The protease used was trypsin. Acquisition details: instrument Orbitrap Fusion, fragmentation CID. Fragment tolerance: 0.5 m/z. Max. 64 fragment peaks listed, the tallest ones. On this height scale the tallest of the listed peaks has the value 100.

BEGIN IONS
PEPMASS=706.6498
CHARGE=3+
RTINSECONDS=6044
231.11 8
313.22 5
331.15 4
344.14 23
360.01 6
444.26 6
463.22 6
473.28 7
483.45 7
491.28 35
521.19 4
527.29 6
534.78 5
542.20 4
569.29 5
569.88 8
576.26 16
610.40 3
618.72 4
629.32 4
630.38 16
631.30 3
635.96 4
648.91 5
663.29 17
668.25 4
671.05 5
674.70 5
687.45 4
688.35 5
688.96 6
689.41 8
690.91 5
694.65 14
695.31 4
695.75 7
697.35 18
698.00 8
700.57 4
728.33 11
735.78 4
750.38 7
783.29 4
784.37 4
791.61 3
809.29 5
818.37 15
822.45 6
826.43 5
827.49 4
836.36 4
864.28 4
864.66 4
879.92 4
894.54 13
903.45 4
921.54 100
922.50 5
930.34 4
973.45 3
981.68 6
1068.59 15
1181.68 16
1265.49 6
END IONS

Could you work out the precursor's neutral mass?
The value is 2116.928 Da, the product of (m/z − 1.00728) and 3.

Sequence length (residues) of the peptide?
Length: 21 residues.

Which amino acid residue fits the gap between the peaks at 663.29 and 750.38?
That is a gap of 87.09, so it matches serine (S) (residue mass 87.03).

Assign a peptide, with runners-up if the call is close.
{"AGIAGLFGMYGSENSSGDEQK": "very strong"}

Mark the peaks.
576.26 is y5, 663.29 is y6, 750.38 is y7, 569.29 is y11^2+, 903.45 is y17^2+, 313.22 is b4, 483.45 is b6, 630.38 is b7, 687.45 is b8, 344.14 is b8^2+, 491.28 is b10^2+, 728.33 is b15^2+, 894.54 is y17-H2O^2+, 818.37 is y15^2+ or b9, 631.30 is b7 iso1

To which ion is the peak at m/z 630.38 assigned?
m/z 630.38 is due to b7, that is, the first 7 residues (AGIAGLF), charge 1+.